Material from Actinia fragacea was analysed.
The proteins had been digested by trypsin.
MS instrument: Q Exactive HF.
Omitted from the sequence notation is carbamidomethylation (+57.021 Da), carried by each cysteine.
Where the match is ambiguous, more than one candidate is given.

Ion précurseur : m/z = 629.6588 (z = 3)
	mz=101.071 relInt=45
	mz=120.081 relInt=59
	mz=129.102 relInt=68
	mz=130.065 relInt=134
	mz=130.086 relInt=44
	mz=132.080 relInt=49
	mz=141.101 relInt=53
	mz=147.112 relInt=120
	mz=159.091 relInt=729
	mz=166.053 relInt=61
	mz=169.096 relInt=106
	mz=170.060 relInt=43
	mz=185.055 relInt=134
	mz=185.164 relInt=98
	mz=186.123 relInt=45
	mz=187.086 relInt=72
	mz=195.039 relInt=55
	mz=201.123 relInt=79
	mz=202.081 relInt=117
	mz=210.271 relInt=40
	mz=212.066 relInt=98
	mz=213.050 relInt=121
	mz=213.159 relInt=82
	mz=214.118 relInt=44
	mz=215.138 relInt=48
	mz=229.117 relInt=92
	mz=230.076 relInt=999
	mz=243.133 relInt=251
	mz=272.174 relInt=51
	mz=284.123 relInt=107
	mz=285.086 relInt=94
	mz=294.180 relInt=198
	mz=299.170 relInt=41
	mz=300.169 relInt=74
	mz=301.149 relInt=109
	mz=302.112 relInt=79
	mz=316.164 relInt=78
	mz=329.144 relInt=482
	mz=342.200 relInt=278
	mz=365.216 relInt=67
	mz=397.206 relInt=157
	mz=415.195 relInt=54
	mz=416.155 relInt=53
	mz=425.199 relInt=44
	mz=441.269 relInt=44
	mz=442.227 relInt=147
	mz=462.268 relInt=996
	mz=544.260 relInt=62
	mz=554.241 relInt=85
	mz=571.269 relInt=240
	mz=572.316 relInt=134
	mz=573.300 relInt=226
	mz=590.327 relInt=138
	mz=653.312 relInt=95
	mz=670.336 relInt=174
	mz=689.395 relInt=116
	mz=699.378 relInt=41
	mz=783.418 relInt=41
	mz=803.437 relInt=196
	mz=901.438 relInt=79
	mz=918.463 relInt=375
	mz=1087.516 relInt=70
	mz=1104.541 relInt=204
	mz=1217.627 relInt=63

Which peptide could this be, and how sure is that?
DNVIEVLWDNVQPAFK (99%)

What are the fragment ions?
b2 at 230.076, y4 at 462.268, imm(W) at 159.091, b3 at 329.144, y8 at 918.463, internal VIE at 342.200, internal IE at 243.133, b5 at 571.269, y5-NH3 at 573.300, y9 at 1104.541, y2 at 294.180, y7 at 803.437, b6 at 670.336, b4 at 442.227, y5 at 590.327, b2-NH3 at 213.050, y1 at 147.112, a2 at 202.081, y6 at 689.395, a3 at 301.149, internal PA at 169.096, internal VI-CO at 185.164, b2-H2O at 212.066, b6-NH3 at 653.312, internal EV at 229.117, b5-NH3 at 554.241, internal VI at 213.159, internal EV-CO at 201.123, internal WD at 302.112, y8-NH3 at 901.438, internal PAF at 316.164, internal LW at 300.169, y9-NH3 at 1087.516, y1-H2O at 129.102, y3 at 365.216, y10 at 1217.627, y9-NH3²⁺ at 544.260, imm(F) at 120.081, internal LWD at 415.195, internal PA-CO at 141.101, internal WDN at 416.155, internal LW-CO at 272.174, internal IE-CO at 215.138, internal NV-CO at 186.123, imm(Q) at 101.071, internal NV at 214.118, y1-NH3 at 130.086, internal VIEV at 441.269, b4-NH3 at 425.199, b7 at 783.418

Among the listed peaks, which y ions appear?
y1, y2, y3, y4, y5, y6, y7, y8, y9 and y10.